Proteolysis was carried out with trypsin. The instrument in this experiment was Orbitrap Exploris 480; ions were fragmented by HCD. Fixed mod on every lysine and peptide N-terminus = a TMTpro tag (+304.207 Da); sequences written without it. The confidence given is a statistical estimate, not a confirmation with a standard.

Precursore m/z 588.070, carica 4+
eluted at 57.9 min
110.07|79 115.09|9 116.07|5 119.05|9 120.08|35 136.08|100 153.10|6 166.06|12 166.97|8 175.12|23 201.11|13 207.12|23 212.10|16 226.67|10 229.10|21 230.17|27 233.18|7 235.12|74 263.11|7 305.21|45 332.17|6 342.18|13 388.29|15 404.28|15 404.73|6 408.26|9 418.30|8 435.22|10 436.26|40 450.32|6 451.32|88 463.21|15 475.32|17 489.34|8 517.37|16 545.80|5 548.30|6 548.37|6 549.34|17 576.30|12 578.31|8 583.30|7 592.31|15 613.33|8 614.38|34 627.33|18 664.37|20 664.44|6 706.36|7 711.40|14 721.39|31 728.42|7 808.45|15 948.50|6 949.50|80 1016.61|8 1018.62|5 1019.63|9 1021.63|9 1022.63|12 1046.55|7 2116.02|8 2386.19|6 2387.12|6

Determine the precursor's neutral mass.
M = (m/z − 1.00728) × 4 = 2348.251 Da.

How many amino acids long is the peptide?
15 amino acid residues.

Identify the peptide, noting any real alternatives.
MLDGLDPHPMLPNYK - 99%

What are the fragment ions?
110.07 → imm H
136.08 → imm Y
201.11 → internal-PM-CO
207.12 → internal-PH-CO
212.10 → internal-PN
229.10 → internal-PM
235.12 → internal-PH
305.21 → tag ion
332.17 → internal-PHP
342.18 → internal-PML
404.73 → y_4-NH3 2+
408.26 → a_1
436.26 → b_1
451.32 → y_1
463.21 → internal-PHPM
549.34 → b_2
576.30 → internal-PHPML
583.30 → b_8-H2O 2+
592.31 → b_8 2+
614.38 → y_2
664.37 → b_3
706.36 → b_10 2+
711.40 → y_3-NH3
721.39 → b_4
728.42 → y_3
808.45 → y_4-NH3
948.50 → y_14-H2O 2+
949.50 → b_6
1046.55 → b_7